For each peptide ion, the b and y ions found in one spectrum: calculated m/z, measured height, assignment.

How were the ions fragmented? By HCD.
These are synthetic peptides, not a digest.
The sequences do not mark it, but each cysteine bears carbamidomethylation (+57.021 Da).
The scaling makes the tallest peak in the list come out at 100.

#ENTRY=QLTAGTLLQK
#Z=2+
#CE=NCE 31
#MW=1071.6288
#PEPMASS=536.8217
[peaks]
(147.11) 85 y_1
(242.15) 80 b_2
(275.17) 14 y_2
(301.70) 1 y_5^2
(343.20) 11 b_3
(388.26) 9 y_3
(416.25) 4 y_8^2
(501.34) 5 y_4
(572.30) 16 b_6
(602.39) 22 y_5
(685.39) 9 b_7
(831.49) 100 y_8

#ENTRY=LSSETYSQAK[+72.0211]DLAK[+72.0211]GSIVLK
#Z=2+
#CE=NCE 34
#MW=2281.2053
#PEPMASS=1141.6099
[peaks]
(147.11) 93 y_1
(201.12) 33 b_2
(260.20) 59 y_2
(359.27) 35 y_3
(472.35) 36 y_4
(559.38) 21 y_5
(616.40) 100 y_6
(681.31) 13 b_6
(816.52) 85 y_7
(887.56) 69 y_8
(1000.64) 43 y_9
(1115.67) 83 y_10
(1315.78) 70 y_11
(1386.82) 69 y_12
(1514.88) 18 y_13
(1601.91) 69 y_14
(1764.97) 16 y_15

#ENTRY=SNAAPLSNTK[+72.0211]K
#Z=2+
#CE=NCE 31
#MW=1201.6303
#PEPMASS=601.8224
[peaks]
(147.11) 5 y_1
(202.08) 74 b_2
(273.12) 99 b_3
(344.16) 16 b_4
(347.23) 5 y_2
(381.72) 1 y_6^2
(430.25) 24 y_7^2
(448.28) 4 y_3
(465.77) 3 y_8^2
(554.29) 1 b_6
(558.31) 1 y_10^2
(562.32) 3 y_4
(641.33) 1 b_7
(649.35) 14 y_5
(762.44) 6 y_6
(859.49) 100 y_7
(930.53) 13 y_8
(1001.56) 7 y_9

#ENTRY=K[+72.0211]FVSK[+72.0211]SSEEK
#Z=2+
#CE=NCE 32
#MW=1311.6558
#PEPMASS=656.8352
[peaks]
(147.11) 19 y_1
(276.16) 17 y_2
(348.19) 69 b_2
(405.20) 8 y_3
(411.22) 1 b_6^2
(447.26) 37 b_3
(483.24) 1 y_8^2
(492.23) 14 y_4
(534.29) 5 b_4
(579.26) 29 y_5
(583.78) 1 b_9^2
(734.41) 2 b_5
(779.38) 24 y_6
(821.44) 1 b_6
(866.41) 84 y_7
(908.47) 1 b_7
(965.48) 100 y_8
(1037.52) 2 b_8
(1112.55) 26 y_9

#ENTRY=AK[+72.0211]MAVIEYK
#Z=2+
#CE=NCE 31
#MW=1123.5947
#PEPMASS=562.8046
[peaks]
(147.11) 50 y_1
(272.16) 100 b_2
(310.18) 39 y_2
(403.20) 22 b_3
(439.22) 18 y_3
(474.24) 7 b_4
(527.29) 15 y_8^2
(552.30) 22 y_4
(573.31) 3 b_5
(651.37) 14 y_5
(686.39) 1 b_6
(722.41) 41 y_6
(853.45) 89 y_7
(1053.56) 1 y_8

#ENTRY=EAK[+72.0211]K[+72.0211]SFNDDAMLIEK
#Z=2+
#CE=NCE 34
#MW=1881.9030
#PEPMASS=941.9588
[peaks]
(147.11) 38 y_1
(276.16) 30 y_2
(389.24) 38 y_3
(401.20) 73 b_3
(502.32) 40 y_4
(633.36) 11 y_5
(704.40) 18 y_6
(934.46) 19 y_8
(1048.50) 35 y_9
(1195.57) 25 y_10
(1282.60) 100 y_11
(1482.71) 39 y_12

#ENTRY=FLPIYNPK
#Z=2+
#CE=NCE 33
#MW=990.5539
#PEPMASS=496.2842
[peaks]
(147.11) 7 y_1
(244.17) 44 y_2
(261.16) 15 b_2
(358.21) 19 y_3
(358.21) 19 b_3
(366.21) 98 y_6^2
(521.27) 73 y_4
(634.36) 42 y_5
(634.36) 42 b_5
(731.41) 100 y_6

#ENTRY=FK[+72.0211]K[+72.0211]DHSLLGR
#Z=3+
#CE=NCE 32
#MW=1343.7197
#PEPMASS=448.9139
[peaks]
(175.12) 17 y_1
(232.14) 9 y_2
(332.17) 1 b_4^2
(341.70) 11 y_6^2
(345.22) 13 y_3
(348.19) 10 b_2
(399.22) 11 y_7^2
(400.70) 6 b_5^2
(444.22) 4 b_6^2
(458.31) 13 y_4
(499.27) 100 y_8^2
(500.76) 1 b_7^2
(545.34) 32 y_5
(548.31) 3 b_3
(557.30) 1 b_8^2
(599.33) 61 y_9^2
(663.33) 1 b_4
(682.40) 8 y_6
(797.43) 8 y_7
(800.39) 1 b_5
(887.43) 1 b_6
(997.54) 2 y_8
(1000.51) 1 b_7

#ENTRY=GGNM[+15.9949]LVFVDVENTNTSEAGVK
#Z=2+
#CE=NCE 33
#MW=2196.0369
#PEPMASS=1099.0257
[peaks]
(147.11) 27 y_1
(229.09) 34 b_3
(303.20) 15 y_3
(374.24) 30 y_4
(376.13) 57 b_4
(489.21) 17 b_5
(588.28) 25 b_6
(590.31) 40 y_6
(691.36) 34 y_7
(805.39) 28 y_15^2
(805.41) 28 y_8
(834.42) 16 b_8
(906.45) 18 y_9
(1020.50) 40 y_10
(1149.54) 45 y_11
(1248.61) 43 y_12
(1363.63) 100 y_13
(1462.70) 48 y_14
(1609.77) 100 y_15
(1708.84) 24 y_16

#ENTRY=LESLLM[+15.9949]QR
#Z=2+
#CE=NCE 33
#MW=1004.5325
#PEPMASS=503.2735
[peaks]
(175.12) 66 y_1
(243.13) 54 b_2
(303.18) 14 y_2
(330.17) 17 b_3
(450.21) 23 y_3
(563.30) 65 y_4
(676.38) 19 y_5
(763.41) 100 y_6
(892.46) 38 y_7